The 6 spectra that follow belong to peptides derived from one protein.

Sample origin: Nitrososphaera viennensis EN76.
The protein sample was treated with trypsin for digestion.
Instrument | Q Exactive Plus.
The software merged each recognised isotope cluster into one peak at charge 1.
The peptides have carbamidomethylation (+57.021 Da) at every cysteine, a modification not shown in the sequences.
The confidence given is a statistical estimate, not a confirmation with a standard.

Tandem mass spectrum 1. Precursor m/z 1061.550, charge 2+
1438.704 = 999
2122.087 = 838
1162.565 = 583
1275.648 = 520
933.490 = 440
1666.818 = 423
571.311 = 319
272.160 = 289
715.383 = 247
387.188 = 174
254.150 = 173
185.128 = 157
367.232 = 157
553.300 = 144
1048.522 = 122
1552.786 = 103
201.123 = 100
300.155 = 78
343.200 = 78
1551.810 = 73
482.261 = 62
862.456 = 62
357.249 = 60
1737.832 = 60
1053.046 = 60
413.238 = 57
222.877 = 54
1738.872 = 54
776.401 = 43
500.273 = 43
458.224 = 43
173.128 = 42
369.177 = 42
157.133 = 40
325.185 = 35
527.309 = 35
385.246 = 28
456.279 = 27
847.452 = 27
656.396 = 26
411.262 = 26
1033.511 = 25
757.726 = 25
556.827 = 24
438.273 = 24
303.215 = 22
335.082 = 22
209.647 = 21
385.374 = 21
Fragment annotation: 303.22 (y2+) | 527.31 (y4+) | 715.38 (y6+) | 862.46 (y7+) | 933.49 (y8+) | 1048.52 (y9+) | 1162.57 (y10+) | 1275.65 (y11+) | 1438.70 (y12+) | 1551.81 (y13+) | 776.40 (y13++) | 1666.82 (y14+) | 1737.83 (y15+) | 185.13 (b2+) | 272.16 (b3+) | 385.25 (b4+) | 456.28 (b5+) | 571.31 (b6+) | 847.45 (b8+) | 254.15 (b3-H2O+) | 367.23 (b4-H2O+) | 438.27 (b5-H2O+) | 553.30 (b6-H2O+) | 157.13 (a2+) | 357.25 (a4+) | 1053.05 (parent-NH3++) | 2122.09 (parent+) | 173.13 (internal-SL-CO) | 201.12 (internal-SL) | 300.16 (internal-LAD) | 343.20 (internal-ASLA) | 387.19 (internal-SLAD) | 413.24 (internal-LADI)
Peptide: LASLADIYINDAFSTSHRK
Certainty: firm
Not ruled out: n/a

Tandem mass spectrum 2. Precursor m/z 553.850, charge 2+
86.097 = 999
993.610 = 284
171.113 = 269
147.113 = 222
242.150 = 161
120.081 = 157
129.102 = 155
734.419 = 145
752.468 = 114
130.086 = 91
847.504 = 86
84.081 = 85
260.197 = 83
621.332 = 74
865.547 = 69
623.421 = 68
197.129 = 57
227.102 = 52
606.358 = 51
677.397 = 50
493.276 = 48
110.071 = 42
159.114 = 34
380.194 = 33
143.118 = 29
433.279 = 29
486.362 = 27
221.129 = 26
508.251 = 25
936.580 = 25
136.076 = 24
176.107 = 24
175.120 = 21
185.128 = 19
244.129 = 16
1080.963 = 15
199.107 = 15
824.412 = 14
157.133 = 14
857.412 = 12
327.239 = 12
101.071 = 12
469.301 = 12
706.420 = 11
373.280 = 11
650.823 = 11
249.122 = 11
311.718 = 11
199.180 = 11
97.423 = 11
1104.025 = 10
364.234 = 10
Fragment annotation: 147.11 (y1+) | 260.20 (y2+) | 373.28 (y3+) | 486.36 (y4+) | 623.42 (y5+) | 752.47 (y6+) | 865.55 (y7+) | 433.28 (y7++) | 936.58 (y8+) | 993.61 (y9+) | 171.11 (b2+) | 242.15 (b3+) | 621.33 (b6+) | 734.42 (b7+) | 847.50 (b8+) | 129.10 (y1-H2O+) | 130.09 (y1-NH3+) | 143.12 (a2+) | 706.42 (a7+) | 157.13 (internal-AL-CO) | 185.13 (internal-AL) | 364.23 (internal-HLL) | 380.19 (internal-LEH) | 493.28 (internal-LEHL) | 84.08 (K-NH3 immonium) | 86.10 (L/I immonium) | 110.07 (H immonium)
Peptide: IGALEHLLLK
Certainty: firm
Not ruled out: n/a

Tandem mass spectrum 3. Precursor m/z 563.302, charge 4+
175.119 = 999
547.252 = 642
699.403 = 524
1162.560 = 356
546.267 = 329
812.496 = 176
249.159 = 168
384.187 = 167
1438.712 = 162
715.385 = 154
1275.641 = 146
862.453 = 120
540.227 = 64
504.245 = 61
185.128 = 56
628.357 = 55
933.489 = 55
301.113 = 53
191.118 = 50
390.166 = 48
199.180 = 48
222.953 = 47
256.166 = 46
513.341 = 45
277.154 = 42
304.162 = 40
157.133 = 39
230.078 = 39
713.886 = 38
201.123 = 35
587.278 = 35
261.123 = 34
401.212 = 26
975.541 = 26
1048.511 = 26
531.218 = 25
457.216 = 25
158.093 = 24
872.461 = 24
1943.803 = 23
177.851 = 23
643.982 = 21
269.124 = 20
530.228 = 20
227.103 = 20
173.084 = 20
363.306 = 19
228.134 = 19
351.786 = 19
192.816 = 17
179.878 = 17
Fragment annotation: 628.36 (y5+) | 715.39 (y6+) | 862.45 (y7+) | 933.49 (y8+) | 1048.51 (y9+) | 1162.56 (y10+) | 1275.64 (y11+) | 1438.71 (y12+) | 513.34 (b5+) | 699.40 (b7+) | 812.50 (b8+) | 975.54 (b9+) | 301.11 (internal-NDA)
Peptide: KLASLADIYINDAFSTSHRK
Certainty: firm
Not ruled out: n/a

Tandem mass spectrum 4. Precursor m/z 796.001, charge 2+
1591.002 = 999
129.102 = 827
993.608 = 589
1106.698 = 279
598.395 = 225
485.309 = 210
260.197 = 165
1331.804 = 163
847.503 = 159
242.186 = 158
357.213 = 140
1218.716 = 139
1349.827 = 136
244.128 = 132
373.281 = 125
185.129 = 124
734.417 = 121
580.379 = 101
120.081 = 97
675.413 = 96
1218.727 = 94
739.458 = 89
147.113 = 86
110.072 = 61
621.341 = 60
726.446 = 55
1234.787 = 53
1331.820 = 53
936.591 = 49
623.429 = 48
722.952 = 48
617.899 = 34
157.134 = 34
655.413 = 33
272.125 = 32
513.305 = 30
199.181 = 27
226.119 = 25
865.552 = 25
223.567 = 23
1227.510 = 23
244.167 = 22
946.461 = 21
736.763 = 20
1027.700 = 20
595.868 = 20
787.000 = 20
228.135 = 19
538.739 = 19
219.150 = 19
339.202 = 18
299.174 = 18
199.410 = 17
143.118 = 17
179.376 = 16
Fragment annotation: 147.11 (y1+) | 260.20 (y2+) | 373.28 (y3+) | 623.43 (y5+) | 865.55 (y7+) | 936.59 (y8+) | 993.61 (y9+) | 1106.70 (y10+) | 1234.79 (y11+) | 617.90 (y11++) | 1349.83 (y12+) | 675.41 (y12++) | 739.46 (y13++) | 242.19 (b2+) | 357.21 (b3+) | 485.31 (b4+) | 598.40 (b5+) | 655.41 (b6+) | 726.45 (b7+) | 1218.72 (b11+) | 1331.80 (b12+) | 722.95 (b13++) | 129.10 (y1-H2O+) | 339.20 (b3-H2O+) | 580.38 (b5-H2O+) | 787.00 (parent-H2O++) | 1591.00 (parent+) | 157.13 (internal-AL-CO) | 185.13 (internal-AL) | 244.13 (internal-KD) | 110.07 (H immonium)
Peptide: IKDKIGALEHLLLK
Certainty: firm
Not ruled out: n/a

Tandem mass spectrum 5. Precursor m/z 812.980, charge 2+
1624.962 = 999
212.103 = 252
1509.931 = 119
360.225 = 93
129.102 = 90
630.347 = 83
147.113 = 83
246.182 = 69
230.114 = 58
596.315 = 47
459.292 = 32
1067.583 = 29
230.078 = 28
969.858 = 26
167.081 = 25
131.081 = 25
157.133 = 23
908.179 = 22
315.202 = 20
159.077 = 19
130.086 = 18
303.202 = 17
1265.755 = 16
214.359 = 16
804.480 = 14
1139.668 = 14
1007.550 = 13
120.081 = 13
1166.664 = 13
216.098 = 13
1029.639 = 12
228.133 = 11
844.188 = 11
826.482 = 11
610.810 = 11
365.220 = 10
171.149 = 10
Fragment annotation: 147.11 (y1+) | 246.18 (y2+) | 303.20 (y3+) | 360.23 (y4+) | 459.29 (y5+) | 1029.64 (y10+) | 1509.93 (y14+) | 230.08 (b2+) | 596.32 (b5+) | 1067.58 (b9+) | 1166.66 (b10+) | 1265.76 (b11+) | 129.10 (y1-H2O+) | 130.09 (y1-NH3+) | 804.48 (parent-NH3++) | 1624.96 (parent+) | 120.08 (F immonium)
Peptide: DNPIRPFKVVVGGVK
Certainty: firm
Not ruled out: n/a

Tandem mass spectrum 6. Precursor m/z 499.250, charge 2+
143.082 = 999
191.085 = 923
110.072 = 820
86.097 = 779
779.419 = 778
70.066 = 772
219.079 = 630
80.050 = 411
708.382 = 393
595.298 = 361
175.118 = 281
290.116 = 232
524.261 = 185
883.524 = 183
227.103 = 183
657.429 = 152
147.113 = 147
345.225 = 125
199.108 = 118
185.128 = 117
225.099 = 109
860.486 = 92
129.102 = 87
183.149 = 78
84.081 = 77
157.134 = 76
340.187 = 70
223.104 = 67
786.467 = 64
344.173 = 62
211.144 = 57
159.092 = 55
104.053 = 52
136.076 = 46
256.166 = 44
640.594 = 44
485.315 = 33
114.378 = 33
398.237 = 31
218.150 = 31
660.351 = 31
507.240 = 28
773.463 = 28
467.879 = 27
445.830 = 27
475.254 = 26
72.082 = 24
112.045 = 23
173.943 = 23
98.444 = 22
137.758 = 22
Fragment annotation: 175.12 (y1+) | 524.26 (y3+) | 595.30 (y4+) | 708.38 (y5+) | 779.42 (y6+) | 219.08 (b2+) | 290.12 (b3+) | 344.17 (y2-NH3+) | 191.09 (a2+) | 157.13 (internal-AL-CO) | 185.13 (internal-AL) | 256.17 (internal-ALA) | 86.10 (L/I immonium) | 104.05 (M immonium) | 136.08 (Y immonium) | 159.09 (W immonium)
Peptide: SMALAYWR
Certainty: firm
Not ruled out: n/a

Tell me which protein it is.
Phosphoglycerate kinase (pgk, A0A060HG26).

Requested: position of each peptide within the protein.
KLASLADIYINDAFSTSHRK (139-158), LASLADIYINDAFSTSHRK (140-158), DNPIRPFKVVVGGVK (190-204), IKDKIGALEHLLLK (205-218), IGALEHLLLK (209-218), SMALAYWR (342-349).

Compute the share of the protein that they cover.
57 of 402 amino acid residues (14%).